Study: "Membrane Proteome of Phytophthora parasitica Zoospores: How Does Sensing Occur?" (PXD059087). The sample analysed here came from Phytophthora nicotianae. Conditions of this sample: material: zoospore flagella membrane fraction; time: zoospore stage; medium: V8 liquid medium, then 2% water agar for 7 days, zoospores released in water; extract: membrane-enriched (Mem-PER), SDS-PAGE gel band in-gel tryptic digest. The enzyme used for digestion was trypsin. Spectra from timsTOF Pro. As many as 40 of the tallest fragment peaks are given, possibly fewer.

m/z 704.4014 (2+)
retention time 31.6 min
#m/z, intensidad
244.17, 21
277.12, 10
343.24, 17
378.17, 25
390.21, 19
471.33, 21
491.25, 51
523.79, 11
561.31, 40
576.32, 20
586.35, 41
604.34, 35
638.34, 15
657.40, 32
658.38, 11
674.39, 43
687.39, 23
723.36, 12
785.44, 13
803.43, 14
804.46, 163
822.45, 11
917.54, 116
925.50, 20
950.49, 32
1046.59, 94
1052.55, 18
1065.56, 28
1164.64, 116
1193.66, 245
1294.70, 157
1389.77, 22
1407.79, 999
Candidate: ITFELFADKVPK
Confidence: 99%
Formula: C68H106N14O18
Theoretical neutral mass: 1406.7810 Da
Bond coverage: 10 of 11
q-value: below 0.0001
Order not fixed by the main ion series: P11-K12
Peak identities: y2 at 244.17; int(FE) at 277.12; y3 at 343.24; int(TFE) at 378.17; y4 at 471.33; b4 at 491.25; y9^2 at 523.79; y5 at 586.35; b5 at 604.34; y6 at 657.40; y7 at 804.46; b7 at 822.45; y8 at 917.54; y9 at 1046.59; b9 at 1065.56; b10 at 1164.64; y10 at 1193.66; y11 at 1294.70; prec at 1407.79